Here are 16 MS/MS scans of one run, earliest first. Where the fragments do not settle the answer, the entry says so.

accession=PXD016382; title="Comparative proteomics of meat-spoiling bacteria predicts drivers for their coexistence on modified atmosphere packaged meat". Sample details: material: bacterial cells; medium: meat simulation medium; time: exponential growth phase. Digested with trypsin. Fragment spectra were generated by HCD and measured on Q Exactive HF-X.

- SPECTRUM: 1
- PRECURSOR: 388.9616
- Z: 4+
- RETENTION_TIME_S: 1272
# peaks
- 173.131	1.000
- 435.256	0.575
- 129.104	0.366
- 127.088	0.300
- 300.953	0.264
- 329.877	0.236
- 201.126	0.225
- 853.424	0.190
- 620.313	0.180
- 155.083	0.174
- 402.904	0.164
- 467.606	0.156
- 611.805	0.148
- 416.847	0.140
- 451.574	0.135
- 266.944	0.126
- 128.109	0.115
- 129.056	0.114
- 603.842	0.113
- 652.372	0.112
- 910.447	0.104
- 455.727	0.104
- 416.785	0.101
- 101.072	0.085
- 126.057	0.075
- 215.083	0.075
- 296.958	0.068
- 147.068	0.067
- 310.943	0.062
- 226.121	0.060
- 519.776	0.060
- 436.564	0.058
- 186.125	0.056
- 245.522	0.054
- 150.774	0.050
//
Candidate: TVLSNKPEQGH[Carbamidomethyl]ASK
Estimated probability: 30%
Next best: TVLSNKPE[Carbamidomethyl]QGHASK [5%]; another sequence or form [65%]
Assigned peaks for the first candidate: {"173.131": "a2", "129.104": "y1-H2O", "201.126": "b2", "620.313": "y11^2", "611.805": "y11-NH3^2", "451.574": "y12^3", "910.447": "y8", "455.727": "y8^2", "101.072": "immonium Q", "519.776": "y9^2"}

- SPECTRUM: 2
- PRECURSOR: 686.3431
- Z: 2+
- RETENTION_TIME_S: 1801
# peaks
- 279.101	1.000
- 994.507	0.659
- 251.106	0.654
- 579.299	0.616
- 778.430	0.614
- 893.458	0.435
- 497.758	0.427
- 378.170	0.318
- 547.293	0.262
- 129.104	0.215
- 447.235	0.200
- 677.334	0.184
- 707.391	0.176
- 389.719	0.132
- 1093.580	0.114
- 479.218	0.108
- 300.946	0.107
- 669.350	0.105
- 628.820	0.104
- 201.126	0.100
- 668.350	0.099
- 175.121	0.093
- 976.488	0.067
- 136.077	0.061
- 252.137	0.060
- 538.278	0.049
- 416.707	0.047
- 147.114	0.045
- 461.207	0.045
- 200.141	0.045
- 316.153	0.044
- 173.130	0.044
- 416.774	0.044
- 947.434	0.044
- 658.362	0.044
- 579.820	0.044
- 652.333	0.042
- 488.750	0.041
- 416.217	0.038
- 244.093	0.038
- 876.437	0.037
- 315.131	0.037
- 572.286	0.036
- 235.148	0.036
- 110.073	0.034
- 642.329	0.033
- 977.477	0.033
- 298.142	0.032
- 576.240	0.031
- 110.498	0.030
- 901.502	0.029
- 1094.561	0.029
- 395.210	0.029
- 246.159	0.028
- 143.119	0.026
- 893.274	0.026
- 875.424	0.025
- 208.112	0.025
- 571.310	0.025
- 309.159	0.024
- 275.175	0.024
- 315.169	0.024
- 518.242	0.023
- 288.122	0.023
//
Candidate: DYVTN[Deamidated]AKPSGYR
Estimated probability: 99%
Assigned peaks: {"279.101": "b2", "994.507": "y9", "251.106": "a2", "579.299": "y5", "778.430": "y7", "893.458": "y8", "497.758": "y9^2", "378.170": "b3", "547.293": "y10^2", "447.235": "y8^2", "677.334": "parent-H2O^2", "707.391": "y6", "389.719": "y7^2", "1093.580": "y10", "479.218": "b4", "628.820": "y11^2", "201.126": "internal VT", "175.121": "y1", "976.488": "y9-H2O", "136.077": "immonium Y", "461.207": "b4-H2O", "200.141": "internal AK", "316.153": "internal VTN[Deamidated]", "173.130": "internal VT-CO", "488.750": "y9-H2O^2", "416.217": "internal TN[Deamidated]AK", "876.437": "y8-NH3", "977.477": "b9", "298.142": "internal VTN[Deamidated]-H2O", "576.240": "b5-H2O", "395.210": "y3", "315.169": "internal N[Deamidated]AK", "288.122": "internal TN[Deamidated]A"}

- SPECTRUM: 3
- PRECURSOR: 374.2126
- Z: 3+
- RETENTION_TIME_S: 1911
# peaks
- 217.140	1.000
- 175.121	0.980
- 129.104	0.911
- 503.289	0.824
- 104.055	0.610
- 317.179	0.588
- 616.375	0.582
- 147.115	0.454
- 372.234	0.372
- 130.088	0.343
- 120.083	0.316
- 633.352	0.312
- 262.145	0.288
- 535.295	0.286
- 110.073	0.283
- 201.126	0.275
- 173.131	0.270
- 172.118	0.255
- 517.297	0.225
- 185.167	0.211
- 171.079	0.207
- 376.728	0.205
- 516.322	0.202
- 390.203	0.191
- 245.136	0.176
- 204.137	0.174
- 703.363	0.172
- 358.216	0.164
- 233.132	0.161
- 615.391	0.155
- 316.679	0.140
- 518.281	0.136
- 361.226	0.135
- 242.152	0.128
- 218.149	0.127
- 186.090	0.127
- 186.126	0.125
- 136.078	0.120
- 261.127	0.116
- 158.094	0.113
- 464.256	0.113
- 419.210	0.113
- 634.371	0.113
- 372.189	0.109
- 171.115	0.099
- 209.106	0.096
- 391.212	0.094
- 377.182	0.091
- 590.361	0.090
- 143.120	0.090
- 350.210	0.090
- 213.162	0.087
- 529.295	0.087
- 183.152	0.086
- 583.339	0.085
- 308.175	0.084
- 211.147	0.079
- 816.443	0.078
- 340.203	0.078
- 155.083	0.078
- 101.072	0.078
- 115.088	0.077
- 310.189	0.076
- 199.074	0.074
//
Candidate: SE[Dehydrated]VAHVANLAK
Estimated probability: 55%
Next best: S[Dehydrated]EVAHVANLAK [30%]
Assigned peaks for the first candidate: {"129.104": "y1-H2O", "147.115": "y1", "130.088": "y1-NH3", "110.073": "immonium H", "201.126": "y2-NH3", "517.297": "y10^2", "171.079": "a2", "376.728": "y7^2", "516.322": "y5", "615.391": "y6", "218.149": "y2", "199.074": "b2"}

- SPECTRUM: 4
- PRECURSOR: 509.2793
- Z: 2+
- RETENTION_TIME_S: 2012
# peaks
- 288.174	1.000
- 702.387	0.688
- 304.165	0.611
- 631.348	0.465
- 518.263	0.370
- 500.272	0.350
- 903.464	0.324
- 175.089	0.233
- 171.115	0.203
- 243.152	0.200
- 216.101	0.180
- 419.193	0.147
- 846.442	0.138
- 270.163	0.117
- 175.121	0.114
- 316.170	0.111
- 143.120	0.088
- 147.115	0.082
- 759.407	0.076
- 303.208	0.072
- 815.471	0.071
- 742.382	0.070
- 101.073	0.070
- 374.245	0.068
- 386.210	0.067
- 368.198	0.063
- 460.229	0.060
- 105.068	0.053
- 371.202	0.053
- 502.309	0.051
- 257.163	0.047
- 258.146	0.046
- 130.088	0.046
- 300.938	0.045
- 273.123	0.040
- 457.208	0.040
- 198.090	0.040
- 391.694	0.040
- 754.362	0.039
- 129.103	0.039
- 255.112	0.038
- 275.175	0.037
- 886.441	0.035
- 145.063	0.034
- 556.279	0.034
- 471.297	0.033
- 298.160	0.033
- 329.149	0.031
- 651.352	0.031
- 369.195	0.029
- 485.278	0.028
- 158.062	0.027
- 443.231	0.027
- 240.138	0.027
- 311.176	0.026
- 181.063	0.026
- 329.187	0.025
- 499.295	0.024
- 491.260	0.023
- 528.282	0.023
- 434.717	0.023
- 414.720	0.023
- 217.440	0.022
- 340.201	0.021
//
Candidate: LGSQIVDER at M+1
Estimated probability: 99%
Assigned peaks: {"304.165": "y2", "631.348": "y5", "518.263": "y4", "903.464": "y8", "171.115": "b2", "216.101": "internal SQ", "419.193": "y3", "846.442": "y7", "175.121": "y1", "143.120": "a2", "759.407": "y6", "742.382": "y6-NH3", "101.073": "immonium Q", "386.210": "b4", "368.198": "b4-H2O", "371.202": "y6-H2O^2", "258.146": "b3", "273.123": "internal GSQ", "198.090": "internal SQ-H2O", "255.112": "internal GSQ-H2O", "886.441": "y8-NH3", "145.063": "internal GS", "471.297": "a5", "443.231": "y8-H2O^2", "240.138": "b3-H2O", "311.176": "internal SQI-H2O", "329.187": "internal SQI", "499.295": "b5", "414.720": "y7-H2O^2"}

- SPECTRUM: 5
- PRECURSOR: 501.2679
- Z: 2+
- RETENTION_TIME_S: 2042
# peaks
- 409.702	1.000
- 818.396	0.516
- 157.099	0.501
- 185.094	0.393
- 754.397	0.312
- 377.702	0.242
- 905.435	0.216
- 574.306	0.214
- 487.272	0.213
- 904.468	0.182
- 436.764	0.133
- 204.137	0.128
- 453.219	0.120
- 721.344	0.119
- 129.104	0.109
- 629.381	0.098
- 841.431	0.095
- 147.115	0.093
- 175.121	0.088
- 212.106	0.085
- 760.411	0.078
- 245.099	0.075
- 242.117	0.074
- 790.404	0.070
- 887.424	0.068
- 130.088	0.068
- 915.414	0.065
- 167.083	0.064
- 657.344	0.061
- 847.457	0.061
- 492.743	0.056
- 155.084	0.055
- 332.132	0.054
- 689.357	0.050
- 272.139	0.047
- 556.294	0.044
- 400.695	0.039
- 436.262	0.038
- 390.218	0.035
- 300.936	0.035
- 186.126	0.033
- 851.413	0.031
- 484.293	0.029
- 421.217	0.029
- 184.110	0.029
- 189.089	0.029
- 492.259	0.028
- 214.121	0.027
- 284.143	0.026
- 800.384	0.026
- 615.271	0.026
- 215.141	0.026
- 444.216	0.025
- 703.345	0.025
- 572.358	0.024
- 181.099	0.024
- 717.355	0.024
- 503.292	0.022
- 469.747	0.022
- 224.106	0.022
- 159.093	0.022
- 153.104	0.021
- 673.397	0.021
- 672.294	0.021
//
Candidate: PGSMGAVINR
Estimated probability: 90%
Assigned peaks: {"629.381": "y6", "175.121": "y1", "242.117": "b3", "847.457": "y8", "155.084": "b2", "272.139": "y2-NH3", "484.293": "y4-NH3", "214.121": "a3", "572.358": "y5", "224.106": "b3-H2O"}

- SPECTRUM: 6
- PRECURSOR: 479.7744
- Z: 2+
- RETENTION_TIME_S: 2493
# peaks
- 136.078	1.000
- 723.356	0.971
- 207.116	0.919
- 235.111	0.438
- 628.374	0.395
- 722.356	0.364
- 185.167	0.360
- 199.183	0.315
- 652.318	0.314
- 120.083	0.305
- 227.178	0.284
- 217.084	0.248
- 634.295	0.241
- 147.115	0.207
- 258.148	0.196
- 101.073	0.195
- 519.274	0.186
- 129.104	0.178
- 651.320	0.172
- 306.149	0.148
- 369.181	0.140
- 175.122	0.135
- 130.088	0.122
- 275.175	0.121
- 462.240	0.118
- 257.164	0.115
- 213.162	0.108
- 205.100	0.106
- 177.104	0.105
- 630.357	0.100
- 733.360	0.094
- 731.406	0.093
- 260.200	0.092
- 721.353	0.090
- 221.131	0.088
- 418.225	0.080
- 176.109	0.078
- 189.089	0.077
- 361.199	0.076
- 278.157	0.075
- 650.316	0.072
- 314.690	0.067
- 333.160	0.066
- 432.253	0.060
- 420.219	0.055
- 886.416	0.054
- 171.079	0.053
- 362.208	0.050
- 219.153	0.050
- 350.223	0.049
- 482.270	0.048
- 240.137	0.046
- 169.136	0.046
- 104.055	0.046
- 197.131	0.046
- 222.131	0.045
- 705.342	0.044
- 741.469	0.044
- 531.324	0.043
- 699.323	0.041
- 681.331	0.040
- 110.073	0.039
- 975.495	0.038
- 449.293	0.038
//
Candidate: TDIPVGDLK at M+1
Estimated probability: 90%
Assigned peaks: {"628.374": "y6", "217.084": "b2", "147.115": "y1", "129.104": "y1-H2O", "130.088": "y1-NH3", "260.200": "y2", "189.089": "a2", "314.690": "y6^2", "432.253": "y4", "741.469": "y7", "531.324": "y5"}

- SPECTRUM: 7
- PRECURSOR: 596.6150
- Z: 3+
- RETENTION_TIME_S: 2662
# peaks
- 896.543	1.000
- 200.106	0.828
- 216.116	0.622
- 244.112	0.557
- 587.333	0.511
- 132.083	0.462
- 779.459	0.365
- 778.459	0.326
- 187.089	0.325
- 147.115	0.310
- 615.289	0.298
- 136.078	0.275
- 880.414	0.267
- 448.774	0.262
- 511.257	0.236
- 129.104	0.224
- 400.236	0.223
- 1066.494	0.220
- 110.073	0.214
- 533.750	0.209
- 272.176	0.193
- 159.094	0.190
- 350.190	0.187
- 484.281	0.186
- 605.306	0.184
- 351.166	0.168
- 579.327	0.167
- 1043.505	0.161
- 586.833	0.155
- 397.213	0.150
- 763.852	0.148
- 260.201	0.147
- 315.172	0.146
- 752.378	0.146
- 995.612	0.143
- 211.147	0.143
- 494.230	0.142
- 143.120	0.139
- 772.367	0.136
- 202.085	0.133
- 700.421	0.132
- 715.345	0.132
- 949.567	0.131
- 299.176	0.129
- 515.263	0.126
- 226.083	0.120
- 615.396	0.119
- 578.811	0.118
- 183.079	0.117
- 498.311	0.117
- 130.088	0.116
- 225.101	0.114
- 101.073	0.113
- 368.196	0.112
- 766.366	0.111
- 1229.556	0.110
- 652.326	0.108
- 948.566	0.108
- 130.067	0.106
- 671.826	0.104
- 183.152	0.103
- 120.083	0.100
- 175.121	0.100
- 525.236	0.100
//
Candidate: GWNSLYWNNHDQPR at M+1
Estimated probability: 99%
Assigned peaks: {"216.116": "a2", "244.112": "b2", "615.289": "y9^2", "136.078": "immonium Y", "880.414": "y7", "400.236": "y3", "1066.494": "y8", "110.073": "immonium H", "533.750": "y8^2", "272.176": "y2", "159.094": "immonium W", "763.852": "y12-NH3^2", "315.172": "internal NSL", "772.367": "y12^2", "715.345": "y11^2", "515.263": "y4", "101.073": "immonium Q", "766.366": "y6", "1229.556": "y9", "652.326": "y5", "671.826": "y10^2", "175.121": "y1", "525.236": "y8-NH3^2"}

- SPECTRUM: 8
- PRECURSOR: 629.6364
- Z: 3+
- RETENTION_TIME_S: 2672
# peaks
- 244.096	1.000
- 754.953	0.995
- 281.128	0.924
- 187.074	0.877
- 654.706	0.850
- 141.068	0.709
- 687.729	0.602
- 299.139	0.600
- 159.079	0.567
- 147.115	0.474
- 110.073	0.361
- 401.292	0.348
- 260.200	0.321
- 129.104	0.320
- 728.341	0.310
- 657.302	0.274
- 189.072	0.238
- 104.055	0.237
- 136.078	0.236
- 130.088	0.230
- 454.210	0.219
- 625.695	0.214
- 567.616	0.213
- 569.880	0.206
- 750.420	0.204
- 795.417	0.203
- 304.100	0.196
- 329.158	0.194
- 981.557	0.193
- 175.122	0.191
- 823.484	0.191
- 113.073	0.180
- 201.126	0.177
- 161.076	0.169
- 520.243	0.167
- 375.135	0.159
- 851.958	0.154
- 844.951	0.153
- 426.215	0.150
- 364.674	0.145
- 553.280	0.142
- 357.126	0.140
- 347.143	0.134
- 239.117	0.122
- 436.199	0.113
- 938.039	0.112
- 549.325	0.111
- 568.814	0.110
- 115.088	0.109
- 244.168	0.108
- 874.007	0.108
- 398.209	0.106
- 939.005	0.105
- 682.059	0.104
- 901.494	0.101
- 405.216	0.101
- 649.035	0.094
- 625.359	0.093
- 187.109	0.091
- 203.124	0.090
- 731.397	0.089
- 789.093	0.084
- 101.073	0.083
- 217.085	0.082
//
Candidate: ADASDKDLETIAHDTER
Estimated probability: 85%
Next best: another sequence or form [15%]
Assigned peaks: {"187.074": "b2", "159.079": "a2", "110.073": "immonium H", "728.341": "y6", "657.302": "y5", "567.616": "y15^3", "329.158": "y5^2", "175.122": "y1", "520.243": "y4", "364.674": "y6^2", "405.216": "y3"}

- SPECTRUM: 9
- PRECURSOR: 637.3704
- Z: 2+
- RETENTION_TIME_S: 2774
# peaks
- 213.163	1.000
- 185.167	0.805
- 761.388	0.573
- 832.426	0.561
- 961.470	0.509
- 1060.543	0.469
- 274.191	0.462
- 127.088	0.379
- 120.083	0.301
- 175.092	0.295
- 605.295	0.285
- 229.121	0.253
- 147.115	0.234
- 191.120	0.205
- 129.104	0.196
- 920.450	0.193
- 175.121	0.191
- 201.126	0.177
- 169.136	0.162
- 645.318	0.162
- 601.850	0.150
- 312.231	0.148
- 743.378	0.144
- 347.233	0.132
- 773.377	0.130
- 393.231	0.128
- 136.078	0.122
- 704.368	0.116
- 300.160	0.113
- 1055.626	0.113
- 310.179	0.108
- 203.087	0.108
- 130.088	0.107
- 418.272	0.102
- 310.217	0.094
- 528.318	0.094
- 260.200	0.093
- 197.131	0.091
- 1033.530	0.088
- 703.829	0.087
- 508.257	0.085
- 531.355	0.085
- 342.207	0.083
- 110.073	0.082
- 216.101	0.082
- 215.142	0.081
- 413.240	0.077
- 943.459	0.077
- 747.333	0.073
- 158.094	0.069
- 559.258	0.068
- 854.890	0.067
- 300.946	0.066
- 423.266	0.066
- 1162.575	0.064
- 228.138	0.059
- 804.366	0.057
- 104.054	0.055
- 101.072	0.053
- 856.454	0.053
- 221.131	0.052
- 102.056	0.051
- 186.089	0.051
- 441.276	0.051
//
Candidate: AFDKD[Dehydrated]AIIASLK
Estimated probability: 55%
Next best: AFD[Dehydrated]KDAIIASLK [35%]
Assigned peaks for the first candidate: {"120.083": "immonium F", "147.115": "y1", "191.120": "a2", "129.104": "y1-H2O", "601.850": "y11^2", "743.378": "b7", "347.233": "y3", "1055.626": "y10", "130.088": "y1-NH3", "418.272": "y4", "528.318": "y10^2", "260.200": "y2", "531.355": "y5", "559.258": "b5", "856.454": "b8"}

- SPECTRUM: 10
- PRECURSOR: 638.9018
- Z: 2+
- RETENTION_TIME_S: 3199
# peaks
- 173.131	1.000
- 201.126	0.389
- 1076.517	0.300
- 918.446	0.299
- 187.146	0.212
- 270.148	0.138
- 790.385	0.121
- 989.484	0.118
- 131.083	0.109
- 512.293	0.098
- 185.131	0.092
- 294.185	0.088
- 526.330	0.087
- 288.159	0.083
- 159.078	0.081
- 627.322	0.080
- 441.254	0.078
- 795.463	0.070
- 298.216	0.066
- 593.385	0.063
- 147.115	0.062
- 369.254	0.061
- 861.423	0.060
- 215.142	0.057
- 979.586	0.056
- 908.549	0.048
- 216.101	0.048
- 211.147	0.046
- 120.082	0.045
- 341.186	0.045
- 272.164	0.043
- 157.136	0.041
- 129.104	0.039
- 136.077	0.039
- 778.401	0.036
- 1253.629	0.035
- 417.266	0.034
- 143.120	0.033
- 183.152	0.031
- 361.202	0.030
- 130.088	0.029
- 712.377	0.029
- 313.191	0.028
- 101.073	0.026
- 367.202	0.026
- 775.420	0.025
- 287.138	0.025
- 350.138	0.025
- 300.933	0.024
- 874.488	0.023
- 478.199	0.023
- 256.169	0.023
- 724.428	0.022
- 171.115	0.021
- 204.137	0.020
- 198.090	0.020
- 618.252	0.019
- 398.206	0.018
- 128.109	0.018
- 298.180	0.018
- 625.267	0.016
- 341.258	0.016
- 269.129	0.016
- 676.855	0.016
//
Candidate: LAIAIAMPHVIK
Estimated probability: 90%
Assigned peaks: {"185.131": "b2", "795.463": "y7", "298.216": "b3", "593.385": "y5", "147.115": "y1", "369.254": "b4", "979.586": "y9", "908.549": "y8", "157.136": "a2", "129.104": "y1-H2O", "130.088": "y1-NH3", "724.428": "y6", "341.258": "y3-H2O"}

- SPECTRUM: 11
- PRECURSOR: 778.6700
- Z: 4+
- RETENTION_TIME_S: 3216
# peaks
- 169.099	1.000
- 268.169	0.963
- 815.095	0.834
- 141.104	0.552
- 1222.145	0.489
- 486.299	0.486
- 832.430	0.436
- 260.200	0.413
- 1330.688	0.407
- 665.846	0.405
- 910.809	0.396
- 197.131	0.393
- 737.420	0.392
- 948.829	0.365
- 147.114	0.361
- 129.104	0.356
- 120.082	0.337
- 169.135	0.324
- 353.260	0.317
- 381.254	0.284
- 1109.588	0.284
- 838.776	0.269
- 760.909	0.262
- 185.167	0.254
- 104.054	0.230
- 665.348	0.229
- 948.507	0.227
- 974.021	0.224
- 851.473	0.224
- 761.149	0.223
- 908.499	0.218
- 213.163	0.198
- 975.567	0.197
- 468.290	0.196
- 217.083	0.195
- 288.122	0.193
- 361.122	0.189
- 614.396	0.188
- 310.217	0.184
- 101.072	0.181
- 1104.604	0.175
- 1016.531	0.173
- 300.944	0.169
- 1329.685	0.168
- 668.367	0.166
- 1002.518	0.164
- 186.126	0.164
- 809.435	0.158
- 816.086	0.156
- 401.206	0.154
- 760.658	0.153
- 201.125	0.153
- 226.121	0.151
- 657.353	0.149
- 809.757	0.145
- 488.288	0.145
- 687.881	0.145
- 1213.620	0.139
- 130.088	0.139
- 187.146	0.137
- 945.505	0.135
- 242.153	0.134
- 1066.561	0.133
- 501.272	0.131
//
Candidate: APVISEAPQSVTDREIQNAEDFVKPEIK at M+1
Estimated probability: 99%
Assigned peaks: {"169.099": "b2", "268.169": "b3", "815.095": "y21^3", "141.104": "a2", "1222.145": "y21^2", "486.299": "y4", "260.200": "y2", "910.809": "y24^3", "197.131": "internal PV", "147.114": "y1", "129.104": "y1-H2O", "120.082": "immonium F", "169.135": "internal PV-CO", "353.260": "a4", "381.254": "b4", "1109.588": "y19^2", "838.776": "y22^3", "760.909": "y27^4 iso1", "185.167": "internal VI-CO", "948.507": "y25^3", "908.499": "y15^2", "213.163": "internal VI", "975.567": "y8", "468.290": "b5", "217.083": "internal SE", "288.122": "internal SEA", "614.396": "y5", "310.217": "internal PVI", "101.072": "immonium Q", "1104.604": "y9", "1016.531": "y17^2", "668.367": "b7", "401.206": "internal ISEA", "760.658": "y27^4", "201.125": "internal IS", "226.121": "internal PQ", "488.288": "y8^2", "1213.620": "y21-NH3^2", "130.088": "y1-NH3", "242.153": "internal IQ"}

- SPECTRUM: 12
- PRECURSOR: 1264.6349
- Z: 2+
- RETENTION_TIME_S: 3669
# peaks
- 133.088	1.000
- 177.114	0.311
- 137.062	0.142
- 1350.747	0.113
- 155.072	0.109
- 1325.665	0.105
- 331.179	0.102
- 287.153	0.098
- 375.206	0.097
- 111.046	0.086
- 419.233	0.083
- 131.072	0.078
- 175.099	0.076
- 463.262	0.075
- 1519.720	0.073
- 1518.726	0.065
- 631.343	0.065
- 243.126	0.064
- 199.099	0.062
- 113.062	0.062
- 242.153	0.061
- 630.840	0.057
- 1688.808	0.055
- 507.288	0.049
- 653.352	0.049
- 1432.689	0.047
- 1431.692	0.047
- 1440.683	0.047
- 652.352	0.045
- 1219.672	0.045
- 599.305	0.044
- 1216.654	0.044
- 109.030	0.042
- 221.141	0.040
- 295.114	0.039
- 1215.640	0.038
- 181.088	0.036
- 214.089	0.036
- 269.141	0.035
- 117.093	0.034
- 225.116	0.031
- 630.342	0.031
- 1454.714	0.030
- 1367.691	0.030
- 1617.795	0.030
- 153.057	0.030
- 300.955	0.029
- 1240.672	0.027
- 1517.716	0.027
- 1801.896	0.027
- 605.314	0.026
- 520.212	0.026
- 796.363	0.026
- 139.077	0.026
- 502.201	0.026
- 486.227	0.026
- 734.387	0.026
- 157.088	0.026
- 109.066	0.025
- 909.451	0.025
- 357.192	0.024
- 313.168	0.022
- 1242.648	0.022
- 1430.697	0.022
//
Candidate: LQLN[Deamidated]DAALTFDPETSQALGFGYR
Estimated probability: 65%
Next best: another sequence or form [35%]
Assigned peaks: {"1325.665": "y12", "242.153": "b2", "1688.808": "y15", "1440.683": "y13", "599.305": "y5", "1617.795": "b15", "1801.896": "y16"}

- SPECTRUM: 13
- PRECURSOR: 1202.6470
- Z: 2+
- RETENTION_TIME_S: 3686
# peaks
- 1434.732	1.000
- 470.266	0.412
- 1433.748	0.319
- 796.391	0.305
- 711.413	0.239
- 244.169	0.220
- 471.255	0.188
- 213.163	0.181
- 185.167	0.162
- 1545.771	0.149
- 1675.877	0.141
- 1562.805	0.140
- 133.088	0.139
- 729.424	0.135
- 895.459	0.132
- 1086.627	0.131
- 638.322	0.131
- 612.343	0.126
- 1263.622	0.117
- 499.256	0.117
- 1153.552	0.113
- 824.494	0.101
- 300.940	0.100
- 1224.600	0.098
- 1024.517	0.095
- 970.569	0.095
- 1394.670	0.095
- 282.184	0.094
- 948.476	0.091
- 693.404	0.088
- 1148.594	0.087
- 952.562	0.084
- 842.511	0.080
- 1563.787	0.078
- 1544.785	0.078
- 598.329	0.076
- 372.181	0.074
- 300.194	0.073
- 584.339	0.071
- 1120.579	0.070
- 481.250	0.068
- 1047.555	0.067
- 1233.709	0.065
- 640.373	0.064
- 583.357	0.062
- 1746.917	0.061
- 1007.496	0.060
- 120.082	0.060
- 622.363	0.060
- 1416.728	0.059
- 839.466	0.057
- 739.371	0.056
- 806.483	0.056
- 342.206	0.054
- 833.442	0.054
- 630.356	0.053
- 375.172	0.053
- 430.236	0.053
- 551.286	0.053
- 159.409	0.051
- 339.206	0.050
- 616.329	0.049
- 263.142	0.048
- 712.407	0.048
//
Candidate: VLSLGSTALQPLAEQ[Deamidated]VGTSFQEK
Estimated probability: 99%
Assigned peaks: {"1434.732": "y13", "796.391": "y7", "711.413": "b8-H2O", "213.163": "b2", "185.167": "a2", "1545.771": "y14-NH3", "1675.877": "y15", "1562.805": "y14", "729.424": "b8", "895.459": "y8", "638.322": "y5", "1153.552": "y10", "824.494": "b9-H2O", "1224.600": "y11", "1024.517": "y9", "970.569": "b10", "282.184": "b3-H2O", "952.562": "b10-H2O", "842.511": "b9", "1544.785": "y14-H2O", "300.194": "b3", "640.373": "b7-H2O", "1746.917": "y16", "120.082": "immonium F", "1416.728": "y13-H2O", "739.371": "y6", "551.286": "y4", "339.206": "internal LQP"}

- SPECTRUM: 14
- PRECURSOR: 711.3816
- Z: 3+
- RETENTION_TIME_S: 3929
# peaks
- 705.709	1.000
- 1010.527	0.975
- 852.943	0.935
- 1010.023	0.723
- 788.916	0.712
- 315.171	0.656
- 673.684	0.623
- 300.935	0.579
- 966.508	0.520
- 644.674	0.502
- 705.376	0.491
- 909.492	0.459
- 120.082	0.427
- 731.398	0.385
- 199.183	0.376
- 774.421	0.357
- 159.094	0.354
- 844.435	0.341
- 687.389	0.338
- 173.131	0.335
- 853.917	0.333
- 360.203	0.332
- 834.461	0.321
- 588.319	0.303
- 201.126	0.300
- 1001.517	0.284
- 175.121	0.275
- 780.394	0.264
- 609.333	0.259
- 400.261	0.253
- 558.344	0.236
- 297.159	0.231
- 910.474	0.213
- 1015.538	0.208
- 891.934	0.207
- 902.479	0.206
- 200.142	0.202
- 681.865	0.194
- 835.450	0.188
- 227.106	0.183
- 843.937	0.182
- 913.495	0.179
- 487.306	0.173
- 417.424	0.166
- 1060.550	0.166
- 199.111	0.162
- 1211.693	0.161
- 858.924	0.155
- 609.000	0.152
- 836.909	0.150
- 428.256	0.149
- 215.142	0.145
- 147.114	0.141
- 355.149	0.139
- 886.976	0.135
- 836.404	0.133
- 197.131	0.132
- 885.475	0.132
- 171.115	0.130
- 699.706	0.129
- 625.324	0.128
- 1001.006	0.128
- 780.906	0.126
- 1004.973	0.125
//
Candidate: not identified

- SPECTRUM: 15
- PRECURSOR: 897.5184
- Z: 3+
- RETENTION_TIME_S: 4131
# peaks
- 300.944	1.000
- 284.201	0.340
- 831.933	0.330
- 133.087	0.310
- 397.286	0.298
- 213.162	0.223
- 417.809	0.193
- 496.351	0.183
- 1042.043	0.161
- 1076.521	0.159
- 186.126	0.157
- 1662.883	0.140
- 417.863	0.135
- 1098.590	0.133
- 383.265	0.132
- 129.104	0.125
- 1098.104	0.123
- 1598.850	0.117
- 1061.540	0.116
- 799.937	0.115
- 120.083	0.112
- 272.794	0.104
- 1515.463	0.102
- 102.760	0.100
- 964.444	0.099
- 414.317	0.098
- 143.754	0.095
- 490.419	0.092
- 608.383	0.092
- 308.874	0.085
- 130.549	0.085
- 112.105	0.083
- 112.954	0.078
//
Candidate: VLALVLFSGKPPFLFGPALEVNSM[Oxidation]K
Estimated probability: 40%
Next best: another sequence or form [60%]
Assigned peaks: {"284.201": "b3", "831.933": "y15^2", "397.286": "b4", "213.162": "b2", "496.351": "b5", "1662.883": "y15", "129.104": "y1-H2O", "1098.104": "y20^2", "1061.540": "y10", "799.937": "y15-CH4SO^2", "120.083": "immonium F"}

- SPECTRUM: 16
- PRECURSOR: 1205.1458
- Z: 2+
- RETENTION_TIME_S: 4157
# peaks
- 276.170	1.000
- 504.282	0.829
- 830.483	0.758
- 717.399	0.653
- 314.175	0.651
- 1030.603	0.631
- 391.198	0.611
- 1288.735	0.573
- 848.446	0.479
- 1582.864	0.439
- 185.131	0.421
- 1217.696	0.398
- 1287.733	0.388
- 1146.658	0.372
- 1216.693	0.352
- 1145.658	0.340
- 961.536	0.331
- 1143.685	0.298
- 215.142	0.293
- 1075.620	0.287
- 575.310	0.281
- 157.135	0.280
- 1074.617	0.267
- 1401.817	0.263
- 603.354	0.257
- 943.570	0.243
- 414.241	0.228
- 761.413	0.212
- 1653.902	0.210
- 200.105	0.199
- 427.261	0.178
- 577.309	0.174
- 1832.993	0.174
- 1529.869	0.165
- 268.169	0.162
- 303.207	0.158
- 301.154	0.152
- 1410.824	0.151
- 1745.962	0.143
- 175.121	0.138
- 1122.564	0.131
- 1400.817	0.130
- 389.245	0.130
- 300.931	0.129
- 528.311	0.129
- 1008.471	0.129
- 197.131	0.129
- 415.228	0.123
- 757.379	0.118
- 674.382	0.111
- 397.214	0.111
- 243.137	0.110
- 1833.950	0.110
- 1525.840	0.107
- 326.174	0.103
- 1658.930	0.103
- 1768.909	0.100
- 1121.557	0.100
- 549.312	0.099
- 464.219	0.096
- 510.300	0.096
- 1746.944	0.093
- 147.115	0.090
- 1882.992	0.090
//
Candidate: LTAQYSSEQLAAALLSSVADLEK at M+1
Estimated probability: 80%
Next best: LTAQYSSEQ[Deamidated]LAAALLSSVADLEK [15%]
Assigned peaks for the first candidate: {"1288.735": "y13 iso1", "848.446": "y8", "1217.696": "y12 iso1", "1287.733": "y13", "1146.658": "y11 iso1", "1216.693": "y12", "1145.658": "y11", "961.536": "y9", "215.142": "b2", "1075.620": "y10 iso1", "575.310": "y5", "1074.617": "y10", "1401.817": "y14 iso1", "414.241": "b4", "761.413": "y7", "577.309": "b5", "268.169": "b3-H2O", "301.154": "internal TAQ", "1122.564": "b10 iso1", "1400.817": "y14", "389.245": "y3", "1008.471": "b9", "197.131": "b2-H2O", "674.382": "y6", "397.214": "b4-NH3", "1121.557": "b10", "549.312": "a5", "464.219": "internal TAQY", "147.115": "y1"}